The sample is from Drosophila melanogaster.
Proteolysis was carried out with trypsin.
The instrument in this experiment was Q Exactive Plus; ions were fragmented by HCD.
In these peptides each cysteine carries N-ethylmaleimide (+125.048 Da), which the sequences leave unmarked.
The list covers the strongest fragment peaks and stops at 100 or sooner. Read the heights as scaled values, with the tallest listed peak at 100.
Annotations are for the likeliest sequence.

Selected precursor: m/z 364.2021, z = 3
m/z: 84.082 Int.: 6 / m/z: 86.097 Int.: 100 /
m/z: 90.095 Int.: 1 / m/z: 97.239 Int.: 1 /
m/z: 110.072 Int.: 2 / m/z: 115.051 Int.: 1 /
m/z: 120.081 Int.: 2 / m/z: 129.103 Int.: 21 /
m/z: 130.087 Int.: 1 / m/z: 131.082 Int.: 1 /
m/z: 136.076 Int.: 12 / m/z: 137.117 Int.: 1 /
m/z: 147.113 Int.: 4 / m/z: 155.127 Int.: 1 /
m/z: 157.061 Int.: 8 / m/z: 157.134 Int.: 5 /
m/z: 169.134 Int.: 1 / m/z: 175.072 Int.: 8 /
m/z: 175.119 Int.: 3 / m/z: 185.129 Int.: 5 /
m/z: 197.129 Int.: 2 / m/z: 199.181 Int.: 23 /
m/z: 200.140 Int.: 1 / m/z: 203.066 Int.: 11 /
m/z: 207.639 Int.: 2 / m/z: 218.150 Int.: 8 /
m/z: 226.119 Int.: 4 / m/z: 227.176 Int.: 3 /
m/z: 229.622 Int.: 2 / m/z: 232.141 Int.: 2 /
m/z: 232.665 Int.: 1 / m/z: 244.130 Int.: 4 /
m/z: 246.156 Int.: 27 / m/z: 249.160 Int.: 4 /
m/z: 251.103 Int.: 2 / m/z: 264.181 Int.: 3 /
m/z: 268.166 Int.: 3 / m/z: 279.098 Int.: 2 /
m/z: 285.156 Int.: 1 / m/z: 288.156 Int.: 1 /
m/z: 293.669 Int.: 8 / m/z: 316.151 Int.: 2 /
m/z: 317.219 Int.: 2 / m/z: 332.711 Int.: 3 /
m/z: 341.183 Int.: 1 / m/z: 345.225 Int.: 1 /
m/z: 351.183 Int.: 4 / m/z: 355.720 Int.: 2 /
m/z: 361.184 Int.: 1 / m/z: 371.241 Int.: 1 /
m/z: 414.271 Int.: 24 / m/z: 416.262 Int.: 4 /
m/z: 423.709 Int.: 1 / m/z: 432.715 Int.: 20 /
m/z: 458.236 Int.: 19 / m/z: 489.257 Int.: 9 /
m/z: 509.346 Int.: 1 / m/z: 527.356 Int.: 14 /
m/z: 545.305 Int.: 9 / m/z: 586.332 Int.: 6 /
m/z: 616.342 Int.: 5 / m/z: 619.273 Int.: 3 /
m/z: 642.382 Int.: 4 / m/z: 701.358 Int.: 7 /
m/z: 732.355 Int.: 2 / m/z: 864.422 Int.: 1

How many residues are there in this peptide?
A total of 9 residues.

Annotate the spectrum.
175.12 is y1 +R, 246.16 is y2 +A, 361.18 is y3 +D, 458.24 is y4 +P, 229.62 is y4^2, 586.33 is y5 +K, 293.67 is y5^2, 701.36 is y6 +D, 351.18 is y6^2, 864.42 is y7 +Y, 432.72 is y7^2, 489.26 is y8^2 +I, 227.18 is b2 +II, 285.16 is y5-17^2, 423.71 is y7-18^2, 199.18 is a2, 244.13 is DK internal, 251.10 is YD-28 internal, 279.10 is YD internal, 341.18 is DKP internal, 84.08 is K-17 immonium, 86.10 is L/I immonium, 136.08 is Y immonium

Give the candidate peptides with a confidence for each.
IIYDKPDAR, firm

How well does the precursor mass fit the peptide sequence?
Error +2.4 ppm vs. calculated m/z 364.2012.

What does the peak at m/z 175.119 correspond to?
The peak at m/z 175.119 is assigned to y1, which represents the last residue (R), charge 1+.

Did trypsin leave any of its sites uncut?
No missed sites.